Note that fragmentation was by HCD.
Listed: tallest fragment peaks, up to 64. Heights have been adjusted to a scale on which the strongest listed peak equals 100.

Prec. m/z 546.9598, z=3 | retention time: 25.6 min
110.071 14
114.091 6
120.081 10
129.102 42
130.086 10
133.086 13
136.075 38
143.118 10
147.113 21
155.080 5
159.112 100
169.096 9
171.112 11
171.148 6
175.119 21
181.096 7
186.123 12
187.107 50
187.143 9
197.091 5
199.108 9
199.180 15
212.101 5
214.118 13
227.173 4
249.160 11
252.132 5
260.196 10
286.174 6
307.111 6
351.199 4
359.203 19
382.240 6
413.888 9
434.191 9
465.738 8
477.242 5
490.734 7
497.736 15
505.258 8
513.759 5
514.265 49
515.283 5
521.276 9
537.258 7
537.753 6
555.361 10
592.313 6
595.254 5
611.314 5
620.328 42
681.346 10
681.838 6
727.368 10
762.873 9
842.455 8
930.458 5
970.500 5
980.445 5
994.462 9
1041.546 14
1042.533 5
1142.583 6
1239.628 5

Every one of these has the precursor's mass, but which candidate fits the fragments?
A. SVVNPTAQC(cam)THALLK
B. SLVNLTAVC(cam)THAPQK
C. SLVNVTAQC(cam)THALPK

A

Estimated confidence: confident, 99%
Fragment assignments:
110.07: immonium H
129.10: y1-H2O
130.09: y1-NH3
147.11: y1
159.11: a2
169.10: b2-H2O
171.11: internal PT-CO
181.10: internal PT-H2O
186.12: internal VN-CO
187.11: b2
187.14: y3^2
199.11: internal PT
199.18: internal LL-CO
212.10: internal NP
214.12: internal VN
227.17: internal LL
260.20: y2
286.17: b3
477.24: y8-NH3^2
521.28: y9^2
611.31: y11-H2O^2
620.33: y11^2
681.35: b13-H2O^2
681.84: b13-NH3^2
842.46: y7
970.50: y8
1041.55: y9
1142.58: y10
1239.63: y11